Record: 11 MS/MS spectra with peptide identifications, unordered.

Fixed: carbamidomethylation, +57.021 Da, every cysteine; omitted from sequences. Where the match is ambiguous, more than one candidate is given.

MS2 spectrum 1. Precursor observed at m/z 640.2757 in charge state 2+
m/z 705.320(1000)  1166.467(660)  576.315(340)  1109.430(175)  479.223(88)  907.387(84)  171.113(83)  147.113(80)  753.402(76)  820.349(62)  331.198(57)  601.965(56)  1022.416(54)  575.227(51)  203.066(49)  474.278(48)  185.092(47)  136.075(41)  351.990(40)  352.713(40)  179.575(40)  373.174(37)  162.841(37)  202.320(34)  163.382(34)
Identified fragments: 147.113 [y1], 479.223 [y3], 705.320 [y5], 820.349 [y6], 907.387 [y7], 1022.416 [y8], 1109.430 [y9], 1166.467 [y10], 171.113 [b2], 373.174 [b4], 575.227 [b6], 203.066 [internal SD]
Proposed sequence: IGSDSDPENW[Dioxidation]K [0.85]
Modified residues: dioxidation on W10
Error: +0.3 ppm
From protein: L-lactate dehydrogenase (LOC113506948, A0A5H1ZR53)
Observed mass: 1278.537 Da

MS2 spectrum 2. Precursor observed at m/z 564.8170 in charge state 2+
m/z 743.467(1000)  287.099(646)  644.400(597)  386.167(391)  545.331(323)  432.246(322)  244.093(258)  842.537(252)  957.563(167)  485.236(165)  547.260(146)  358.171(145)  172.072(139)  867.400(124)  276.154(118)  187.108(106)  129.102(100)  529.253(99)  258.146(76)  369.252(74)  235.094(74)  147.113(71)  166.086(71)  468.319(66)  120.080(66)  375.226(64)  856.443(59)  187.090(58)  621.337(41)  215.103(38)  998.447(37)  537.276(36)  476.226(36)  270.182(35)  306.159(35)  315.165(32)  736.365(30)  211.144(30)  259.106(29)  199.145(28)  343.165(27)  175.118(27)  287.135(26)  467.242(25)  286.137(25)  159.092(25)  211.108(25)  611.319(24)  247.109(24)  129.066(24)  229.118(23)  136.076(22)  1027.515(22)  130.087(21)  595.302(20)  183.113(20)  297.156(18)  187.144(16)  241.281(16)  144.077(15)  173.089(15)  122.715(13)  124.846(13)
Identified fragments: 147.113 [y1], 276.154 [y2], 375.226 [y3], 432.246 [y4], 545.331 [y5], 644.400 [y6], 743.467 [y7], 842.537 [y8], 957.563 [y9], 172.072 [b2], 287.099 [b3], 386.167 [b4], 485.236 [b5], 129.102 [y1-18], 130.087 [y1-17], 258.146 [y2-18], 144.077 [a2], 259.106 [a3], 358.171 [a4], 187.108 [internal DV-28], 199.145 [internal VV], 211.108 [internal VE-18], 215.103 [internal DV], 229.118 [internal VE], 270.182 [internal VLG], 369.252 [internal VVLG]
Proposed sequence: [Carbamyl]-GADVVVLGVEK [0.90]
Modified residues: carbamylation on the N-terminus
Error: +0.7 ppm
Observed mass: 1127.619 Da

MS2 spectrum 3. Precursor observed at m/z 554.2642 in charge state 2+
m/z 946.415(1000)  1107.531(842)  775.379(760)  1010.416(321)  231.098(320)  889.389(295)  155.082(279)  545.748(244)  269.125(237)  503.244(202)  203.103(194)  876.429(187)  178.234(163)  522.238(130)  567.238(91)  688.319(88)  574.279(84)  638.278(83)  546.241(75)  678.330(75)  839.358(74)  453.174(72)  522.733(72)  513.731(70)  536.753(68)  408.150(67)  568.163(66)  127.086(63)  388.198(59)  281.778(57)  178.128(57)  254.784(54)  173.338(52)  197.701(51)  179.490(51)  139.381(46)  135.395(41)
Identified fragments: 678.330 [y5], 775.379 [y6], 388.198 [y6^2], 876.429 [y7], 503.244 [y8^2], 231.098 [b2], 203.103 [a2]
Proposed sequence: TETPNQFNR picked at isotope +1 [0.95]
Modified residues: none
From protein: Uncharacterized protein LOC113502899 isoform X1 (LOC113502899, A0A7E5WI57)
Observed mass: 1106.514 Da (M+1 peak)

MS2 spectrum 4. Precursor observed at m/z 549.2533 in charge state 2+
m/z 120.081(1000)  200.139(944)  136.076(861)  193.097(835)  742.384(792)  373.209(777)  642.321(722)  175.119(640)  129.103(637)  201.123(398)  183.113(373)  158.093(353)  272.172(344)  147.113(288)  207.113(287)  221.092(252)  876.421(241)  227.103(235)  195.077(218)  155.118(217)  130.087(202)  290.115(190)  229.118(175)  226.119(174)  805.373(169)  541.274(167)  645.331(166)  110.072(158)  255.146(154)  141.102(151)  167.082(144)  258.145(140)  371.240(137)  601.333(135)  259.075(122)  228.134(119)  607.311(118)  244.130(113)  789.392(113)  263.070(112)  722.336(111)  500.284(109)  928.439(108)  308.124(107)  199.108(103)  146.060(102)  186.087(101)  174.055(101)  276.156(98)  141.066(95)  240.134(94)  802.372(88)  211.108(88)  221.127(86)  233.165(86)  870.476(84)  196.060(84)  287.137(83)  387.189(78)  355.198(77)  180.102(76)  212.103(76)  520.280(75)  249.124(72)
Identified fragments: 147.113 [y1], 276.156 [y2], 373.209 [y3], 520.280 [y4], 607.311 [y5], 722.336 [y6], 228.134 [b2], 129.103 [y1-18], 130.087 [y1-17], 258.145 [y2-18], 355.198 [y3-18], 805.373 [y7-64], 211.108 [b2-17], 200.139 [a2], 120.081 [Imm-F]
Proposed sequence: NIM[Oxidation]DSFPEK picked at isotope +1 [0.99]
Modified residues: oxidation on M3
Observed mass: 1096.492 Da (M+1 peak)

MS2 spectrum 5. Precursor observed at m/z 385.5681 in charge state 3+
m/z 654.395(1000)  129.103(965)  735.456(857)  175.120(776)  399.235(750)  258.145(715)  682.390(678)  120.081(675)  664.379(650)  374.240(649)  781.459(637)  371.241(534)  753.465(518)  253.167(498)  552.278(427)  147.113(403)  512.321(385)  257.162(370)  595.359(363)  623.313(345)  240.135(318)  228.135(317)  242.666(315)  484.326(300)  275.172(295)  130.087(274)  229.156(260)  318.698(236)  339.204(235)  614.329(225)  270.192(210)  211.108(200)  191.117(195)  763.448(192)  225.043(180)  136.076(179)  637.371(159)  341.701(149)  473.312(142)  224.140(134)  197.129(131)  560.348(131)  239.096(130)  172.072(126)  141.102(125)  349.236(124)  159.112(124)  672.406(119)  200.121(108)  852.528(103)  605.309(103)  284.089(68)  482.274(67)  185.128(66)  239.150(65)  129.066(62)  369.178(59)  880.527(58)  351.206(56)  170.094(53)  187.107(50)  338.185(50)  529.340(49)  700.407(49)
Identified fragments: 147.113 [y1], 275.172 [y2], 374.240 [y3], 473.312 [y4], 560.348 [y5], 270.192 [b2], 399.235 [b3], 200.121 [b3^2], 512.321 [b4], 595.359 [b5], 682.390 [b6], 341.701 [b6^2], 781.459 [b7], 880.527 [b8], 129.103 [y1-18], 130.087 [y1-17], 257.162 [y2-18], 258.145 [y2-17], 253.167 [b2-17], 191.117 [b3-18^2], 664.379 [b6-18], 763.448 [b7-18], 371.241 [a3], 484.326 [a4], 654.395 [a6], 753.465 [a7], 852.528 [a8], 159.112 [internal SV-28], 187.107 [internal SV], 197.129 [internal LT[Dehydrated]], 228.135 [internal VQ], 482.274 [internal RELT[Dehydrated]]
Proposed sequence: IRELT[Dehydrated]SVVQK [0.85]
Modified residues: dehydration on T5
Error: +0.5 ppm
Observed mass: 1153.682 Da

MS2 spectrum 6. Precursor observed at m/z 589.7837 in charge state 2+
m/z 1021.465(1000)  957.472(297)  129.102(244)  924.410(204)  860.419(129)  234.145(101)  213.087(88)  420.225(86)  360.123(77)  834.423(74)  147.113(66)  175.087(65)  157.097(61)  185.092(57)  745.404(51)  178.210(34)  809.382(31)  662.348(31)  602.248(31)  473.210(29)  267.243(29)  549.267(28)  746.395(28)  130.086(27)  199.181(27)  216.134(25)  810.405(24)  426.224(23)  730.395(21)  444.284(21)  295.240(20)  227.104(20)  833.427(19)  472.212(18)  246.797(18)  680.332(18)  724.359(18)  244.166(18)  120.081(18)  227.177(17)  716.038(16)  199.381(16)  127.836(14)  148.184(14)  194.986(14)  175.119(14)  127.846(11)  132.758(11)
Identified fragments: 147.113 [y1], 234.145 [y2], 420.225 [y3], 549.267 [y4], 662.348 [y5], 809.382 [y6], 924.410 [y7], 1021.465 [y8], 157.097 [b2], 130.086 [y1-17], 216.134 [y2-18], 860.419 [y7-64], 957.472 [y8-64], 129.102 [a2], 185.092 [internal PD-28], 213.087 [internal PD], 360.123 [internal PDM[Oxidation]], 602.248 [internal PDM[Oxidation]IE]
Proposed sequence: GVPDM[Oxidation]IEWSK picked at isotope +1 [0.99]
Modified residues: oxidation on M5
From protein: 5'-nucleotidase (LOC113508579, A0A7E5X2R7)
Observed mass: 1177.553 Da (M+1 peak)

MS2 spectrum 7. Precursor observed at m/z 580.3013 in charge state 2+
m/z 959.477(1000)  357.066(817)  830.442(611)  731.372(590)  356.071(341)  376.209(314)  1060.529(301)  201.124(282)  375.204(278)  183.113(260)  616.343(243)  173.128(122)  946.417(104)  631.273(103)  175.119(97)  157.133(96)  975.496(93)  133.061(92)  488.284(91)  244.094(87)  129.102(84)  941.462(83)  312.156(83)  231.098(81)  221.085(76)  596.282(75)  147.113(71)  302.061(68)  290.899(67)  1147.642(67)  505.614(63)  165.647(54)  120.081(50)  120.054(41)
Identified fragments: 175.119 [y1], 375.204 [y3], 488.284 [y4], 616.343 [y5], 731.372 [y6], 830.442 [y7], 959.477 [y8], 1060.529 [y9], 201.124 [b2], 941.462 [y8-18], 183.113 [b2-18], 312.156 [b3-18], 173.128 [a2], 231.098 [internal TE], 244.094 [internal N[Deamidated]Q]
Proposed sequence: VTEVN[Deamidated]QLAER [0.99]
Modified residues: deamidation on N5
Error: -0.0 ppm
Observed mass: 1158.588 Da

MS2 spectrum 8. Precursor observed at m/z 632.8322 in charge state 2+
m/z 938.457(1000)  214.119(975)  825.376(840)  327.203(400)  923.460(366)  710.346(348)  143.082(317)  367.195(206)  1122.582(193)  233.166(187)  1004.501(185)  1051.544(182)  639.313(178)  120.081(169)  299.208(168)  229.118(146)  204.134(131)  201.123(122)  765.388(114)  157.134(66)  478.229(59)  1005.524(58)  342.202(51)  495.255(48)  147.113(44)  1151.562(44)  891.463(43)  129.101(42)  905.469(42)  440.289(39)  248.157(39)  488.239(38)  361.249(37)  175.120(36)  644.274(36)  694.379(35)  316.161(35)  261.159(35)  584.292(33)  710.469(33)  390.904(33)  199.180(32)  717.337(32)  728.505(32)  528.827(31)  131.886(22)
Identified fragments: 147.113 [y1], 204.134 [y2], 367.195 [y3], 495.255 [y4], 639.313 [y6], 710.346 [y7], 825.376 [y8], 938.457 [y9], 1051.544 [y10], 1122.582 [y11], 143.082 [b1], 214.119 [b2], 327.203 [b3], 440.289 [b4], 129.101 [y1-18], 478.229 [y4-17], 299.208 [a3], 201.123 [internal LD-28], 229.118 [internal LD], 342.202 [internal ILD]
Proposed sequence: [Carbamyl]-VAILDAGSQYGK [0.85]
Modified residues: carbamylation on the N-terminus
Error: +3.1 ppm
Observed mass: 1263.650 Da

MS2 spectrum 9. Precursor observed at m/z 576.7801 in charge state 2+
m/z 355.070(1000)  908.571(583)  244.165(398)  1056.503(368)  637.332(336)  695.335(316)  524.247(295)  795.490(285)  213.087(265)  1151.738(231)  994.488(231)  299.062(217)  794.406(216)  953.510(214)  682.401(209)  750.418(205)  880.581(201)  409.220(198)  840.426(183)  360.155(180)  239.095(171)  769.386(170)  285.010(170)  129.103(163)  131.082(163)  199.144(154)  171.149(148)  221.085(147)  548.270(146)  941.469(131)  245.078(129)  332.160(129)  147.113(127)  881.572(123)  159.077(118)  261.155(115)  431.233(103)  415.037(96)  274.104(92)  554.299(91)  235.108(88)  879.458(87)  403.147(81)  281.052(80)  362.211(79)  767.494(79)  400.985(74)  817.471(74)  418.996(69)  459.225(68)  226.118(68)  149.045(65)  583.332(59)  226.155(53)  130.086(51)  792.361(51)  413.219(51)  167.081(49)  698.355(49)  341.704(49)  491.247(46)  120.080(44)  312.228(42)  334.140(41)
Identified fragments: 409.220 [y3], 524.247 [y4], 637.332 [y5], 750.418 [y6], 879.458 [y7], 994.488 [y8], 159.077 [b2], 274.104 [b3], 403.147 [b4], 431.233 [y7-18^2], 131.082 [a2], 120.080 [Imm-F]
Proposed sequence: SADELLN[Deamidated]FSR [0.99]
Modified residues: deamidation on N7
Error: -0.2 ppm
Observed mass: 1151.546 Da

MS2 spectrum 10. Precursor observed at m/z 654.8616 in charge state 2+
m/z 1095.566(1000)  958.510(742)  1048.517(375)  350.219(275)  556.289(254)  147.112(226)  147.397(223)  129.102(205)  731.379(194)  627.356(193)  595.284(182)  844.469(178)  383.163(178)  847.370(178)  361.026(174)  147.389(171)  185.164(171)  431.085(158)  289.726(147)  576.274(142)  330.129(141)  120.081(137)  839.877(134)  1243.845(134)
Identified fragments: 147.112 [y1], 731.379 [y7], 844.469 [y8], 958.510 [y9], 1095.566 [y10], 350.219 [b3], 1048.517 [b10], 129.102 [y1-18], 185.164 [a2]
Proposed sequence: IVHNLGGPMEIK picked at isotope +1 [0.99]
Modified residues: none
From protein: UPF0415 protein C7orf25 homolog (LOC113500758, A0A7E5WAH8)
Observed mass: 1307.709 Da (M+1 peak)

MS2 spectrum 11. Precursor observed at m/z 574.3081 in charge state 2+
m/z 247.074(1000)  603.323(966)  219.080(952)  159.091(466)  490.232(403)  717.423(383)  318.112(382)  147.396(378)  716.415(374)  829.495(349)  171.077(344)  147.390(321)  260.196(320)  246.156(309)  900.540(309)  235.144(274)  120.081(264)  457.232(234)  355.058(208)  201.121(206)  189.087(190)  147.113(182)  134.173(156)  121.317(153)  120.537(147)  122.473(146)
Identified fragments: 147.113 [y1], 260.196 [y2], 603.323 [y5], 716.415 [y6], 829.495 [y7], 900.540 [y8], 247.074 [b2], 318.112 [b3], 219.080 [a2], 717.423 [y6 13C]
Proposed sequence: DMALLIDDIK picked at isotope +1 [0.99]
Modified residues: none
Observed mass: 1146.602 Da (M+1 peak)

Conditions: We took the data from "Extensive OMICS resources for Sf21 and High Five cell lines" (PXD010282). Organisms in this study: Spodoptera frugiperda and Trichoplusia ni. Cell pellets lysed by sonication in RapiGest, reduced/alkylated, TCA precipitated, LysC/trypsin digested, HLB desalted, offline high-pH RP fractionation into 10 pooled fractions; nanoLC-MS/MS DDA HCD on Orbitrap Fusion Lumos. Proteolysis was carried out with trypsin. Peaks come from MaxQuant's processed lists, in which most multiply charged fragments are given as 1+.